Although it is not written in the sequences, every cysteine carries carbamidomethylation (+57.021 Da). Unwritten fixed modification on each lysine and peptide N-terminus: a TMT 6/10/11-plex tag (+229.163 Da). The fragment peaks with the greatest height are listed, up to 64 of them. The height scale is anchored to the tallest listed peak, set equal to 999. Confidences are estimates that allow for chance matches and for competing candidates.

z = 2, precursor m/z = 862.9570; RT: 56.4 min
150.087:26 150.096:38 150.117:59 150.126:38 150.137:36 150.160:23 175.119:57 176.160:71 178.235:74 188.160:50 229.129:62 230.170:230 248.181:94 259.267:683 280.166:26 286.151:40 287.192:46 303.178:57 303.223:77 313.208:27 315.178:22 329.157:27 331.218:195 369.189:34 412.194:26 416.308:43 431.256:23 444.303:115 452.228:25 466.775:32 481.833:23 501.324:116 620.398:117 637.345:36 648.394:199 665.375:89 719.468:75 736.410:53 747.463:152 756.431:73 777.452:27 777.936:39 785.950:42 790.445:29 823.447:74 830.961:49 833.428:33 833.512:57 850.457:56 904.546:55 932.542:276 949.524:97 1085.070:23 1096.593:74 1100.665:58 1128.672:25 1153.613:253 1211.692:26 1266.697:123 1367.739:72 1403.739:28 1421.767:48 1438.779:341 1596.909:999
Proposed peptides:
* TLGFVNAPVM(+15.99)M(+15.99)QR [near certain, 99%]
Molecular formula: C72[13C]4H126N19[15N]O21S2
Precursor mass error: +2.4 ppm
From protein: Putative aspartate aminotransferase YhdR (yhdR, O07587)
Protein positions: 277-289
Species: Bacillus subtilis
Measured neutral mass: 1723.899 Da
Explained peaks:
175.12 → y1
303.18 → y2
331.22 → b1
444.30 → b2
501.32 → b3
648.39 → b4
747.46 → b5
932.54 → b7
1128.67 → b9
286.15 → y2-17
303.22 → a1
416.31 → a2
620.40 → a4
719.47 → a5
904.55 → a7
1100.67 → a9
830.96 → precursor-64(2+)
230.17 → intact tag

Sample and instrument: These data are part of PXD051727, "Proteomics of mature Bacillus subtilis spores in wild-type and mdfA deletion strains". Taxon: Bacillus subtilis PY79. Experimental condition: strain: PY79; material: mature spores; extract: high pH reversed-phase peptide fraction; fraction: 7. Protease: trypsin. Data acquired on Orbitrap Fusion.